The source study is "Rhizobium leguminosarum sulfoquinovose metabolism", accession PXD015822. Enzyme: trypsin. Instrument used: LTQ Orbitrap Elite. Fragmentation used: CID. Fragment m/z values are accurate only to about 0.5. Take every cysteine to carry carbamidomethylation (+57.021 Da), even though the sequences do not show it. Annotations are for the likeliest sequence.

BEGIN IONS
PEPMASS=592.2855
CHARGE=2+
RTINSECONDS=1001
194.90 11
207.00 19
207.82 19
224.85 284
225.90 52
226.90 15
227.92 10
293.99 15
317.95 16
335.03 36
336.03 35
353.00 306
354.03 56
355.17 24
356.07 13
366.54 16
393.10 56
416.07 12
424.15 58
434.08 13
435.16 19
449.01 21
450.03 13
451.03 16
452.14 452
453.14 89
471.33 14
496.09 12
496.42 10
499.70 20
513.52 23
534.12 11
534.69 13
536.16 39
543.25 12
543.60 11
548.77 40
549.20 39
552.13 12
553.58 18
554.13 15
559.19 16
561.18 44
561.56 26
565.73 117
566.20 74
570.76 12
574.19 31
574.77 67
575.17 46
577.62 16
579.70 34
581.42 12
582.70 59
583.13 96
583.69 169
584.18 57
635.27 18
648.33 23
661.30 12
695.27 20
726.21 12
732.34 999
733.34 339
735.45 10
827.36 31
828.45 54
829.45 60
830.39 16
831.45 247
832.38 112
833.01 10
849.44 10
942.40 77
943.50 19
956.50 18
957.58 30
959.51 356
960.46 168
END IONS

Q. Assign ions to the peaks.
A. 224.85 = b2; 353.00 = b3; 354.03 = b3 13C; 424.15 = a4; 449.01 = y3; 452.14 = b4; 453.14 = b4 13C; 536.16 = y4; 548.77 = y9++; 549.20 = b5; 583.13 = parent-H2O++; 648.33 = b6; 732.34 = y6; 733.34 = y6 13C; 831.45 = y7; 942.40 = y8-NH3; 943.50 = y8-NH3 13C; 959.51 = y8; 960.46 = y8 13C

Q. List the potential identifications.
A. SHQVPVSNCR - almost certain, 99%

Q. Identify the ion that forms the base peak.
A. m/z 732.34 is identified as y6, representing the last 6 residues (PVSNCR), charge 1+.